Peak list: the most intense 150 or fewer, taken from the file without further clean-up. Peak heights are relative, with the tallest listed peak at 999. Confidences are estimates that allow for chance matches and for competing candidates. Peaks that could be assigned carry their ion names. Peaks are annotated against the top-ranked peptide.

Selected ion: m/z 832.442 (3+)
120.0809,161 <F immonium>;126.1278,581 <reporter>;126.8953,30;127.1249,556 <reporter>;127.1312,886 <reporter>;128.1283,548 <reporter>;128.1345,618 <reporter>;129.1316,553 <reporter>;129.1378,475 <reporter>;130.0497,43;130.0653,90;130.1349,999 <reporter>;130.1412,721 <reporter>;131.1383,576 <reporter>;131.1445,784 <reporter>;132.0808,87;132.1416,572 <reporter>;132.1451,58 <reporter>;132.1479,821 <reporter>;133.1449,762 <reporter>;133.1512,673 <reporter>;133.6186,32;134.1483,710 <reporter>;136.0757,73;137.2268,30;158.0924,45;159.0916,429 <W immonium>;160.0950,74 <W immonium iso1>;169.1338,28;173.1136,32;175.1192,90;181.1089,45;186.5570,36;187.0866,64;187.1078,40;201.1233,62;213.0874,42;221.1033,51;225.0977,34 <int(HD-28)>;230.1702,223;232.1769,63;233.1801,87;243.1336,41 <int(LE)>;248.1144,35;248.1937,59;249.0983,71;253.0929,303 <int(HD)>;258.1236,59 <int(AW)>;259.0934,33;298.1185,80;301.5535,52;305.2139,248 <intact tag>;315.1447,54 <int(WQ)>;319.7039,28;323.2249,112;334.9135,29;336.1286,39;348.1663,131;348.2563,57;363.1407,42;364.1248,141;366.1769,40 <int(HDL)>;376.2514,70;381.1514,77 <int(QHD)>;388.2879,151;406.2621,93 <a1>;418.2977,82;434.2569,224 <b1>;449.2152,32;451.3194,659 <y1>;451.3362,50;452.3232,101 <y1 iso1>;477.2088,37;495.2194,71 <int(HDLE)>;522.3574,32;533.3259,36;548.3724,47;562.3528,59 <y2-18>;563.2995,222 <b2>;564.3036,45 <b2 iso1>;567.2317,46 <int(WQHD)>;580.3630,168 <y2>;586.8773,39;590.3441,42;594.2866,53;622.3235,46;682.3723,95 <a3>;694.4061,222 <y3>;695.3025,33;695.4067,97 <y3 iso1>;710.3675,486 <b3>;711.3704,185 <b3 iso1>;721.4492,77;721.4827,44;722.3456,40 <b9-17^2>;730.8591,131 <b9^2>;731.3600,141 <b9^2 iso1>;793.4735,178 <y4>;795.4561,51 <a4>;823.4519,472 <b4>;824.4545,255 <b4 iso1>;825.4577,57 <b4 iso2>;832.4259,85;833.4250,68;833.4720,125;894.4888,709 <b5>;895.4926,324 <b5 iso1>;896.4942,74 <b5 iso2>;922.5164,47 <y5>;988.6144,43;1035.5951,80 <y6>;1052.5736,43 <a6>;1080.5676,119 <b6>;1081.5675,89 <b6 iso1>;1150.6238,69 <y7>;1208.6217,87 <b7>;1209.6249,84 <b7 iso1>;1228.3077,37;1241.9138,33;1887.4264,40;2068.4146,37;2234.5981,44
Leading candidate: (+304.21)-EEFLAWQHDLEVNEK(+304.21)
Confidence in the match: 99%
Matched intensity: 84%
Bond coverage: 14 of 14
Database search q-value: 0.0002
Species: Rattus norvegicus
Order taken from the database: none

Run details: The specimen is from Rattus norvegicus. The sample: material: whole brain. Proteolysis: trypsin. Instrument: Orbitrap Fusion, HCD.